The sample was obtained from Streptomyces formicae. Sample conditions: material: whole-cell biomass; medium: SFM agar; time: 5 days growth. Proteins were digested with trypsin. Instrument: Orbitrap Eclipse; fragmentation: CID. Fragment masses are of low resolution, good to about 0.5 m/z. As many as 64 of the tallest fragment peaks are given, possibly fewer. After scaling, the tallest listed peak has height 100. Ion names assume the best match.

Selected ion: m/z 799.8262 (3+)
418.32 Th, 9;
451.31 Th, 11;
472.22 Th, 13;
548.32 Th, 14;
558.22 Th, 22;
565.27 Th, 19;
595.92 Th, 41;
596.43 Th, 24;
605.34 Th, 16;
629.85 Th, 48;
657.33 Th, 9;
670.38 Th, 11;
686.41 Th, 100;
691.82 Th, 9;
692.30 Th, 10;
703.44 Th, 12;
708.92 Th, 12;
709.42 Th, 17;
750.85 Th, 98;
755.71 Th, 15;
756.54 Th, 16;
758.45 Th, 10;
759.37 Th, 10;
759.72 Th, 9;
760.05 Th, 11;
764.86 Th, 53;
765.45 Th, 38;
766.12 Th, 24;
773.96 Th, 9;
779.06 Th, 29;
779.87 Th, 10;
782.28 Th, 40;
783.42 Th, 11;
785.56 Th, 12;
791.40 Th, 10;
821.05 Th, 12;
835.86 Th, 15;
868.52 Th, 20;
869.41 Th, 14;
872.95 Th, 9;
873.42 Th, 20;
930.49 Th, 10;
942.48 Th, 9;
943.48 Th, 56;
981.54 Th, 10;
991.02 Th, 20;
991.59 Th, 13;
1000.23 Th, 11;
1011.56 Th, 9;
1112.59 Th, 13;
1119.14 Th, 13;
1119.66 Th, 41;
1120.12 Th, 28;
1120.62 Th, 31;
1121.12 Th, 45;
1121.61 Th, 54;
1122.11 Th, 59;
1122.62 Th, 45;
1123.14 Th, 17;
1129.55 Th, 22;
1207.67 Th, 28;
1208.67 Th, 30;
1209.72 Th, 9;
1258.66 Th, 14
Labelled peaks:
868.52  y8
981.54  y9
1207.67  y11
418.32  b1
758.45  b5
595.92  b6++
765.45  b9++
708.92  b8++ or b15+++
869.41  y8 isotope
Proposed peptide: [+304.2071]-IGGLLK[+304.2071]PELPHGFVGVR, highly likely
Theoretical neutral mass: 2396.4553 Da | Precursor error: +0.6 ppm | Share of listed intensity explained: 12% | Bonds covered: 5 of 16 | Protein: UbiD family decarboxylase associated with menaquinone via futalosine (KY5_4600, A0A291QDH7) | Location: 86-102 | Order not shown by the fragments: G2-L5, P7-E8, P10-R17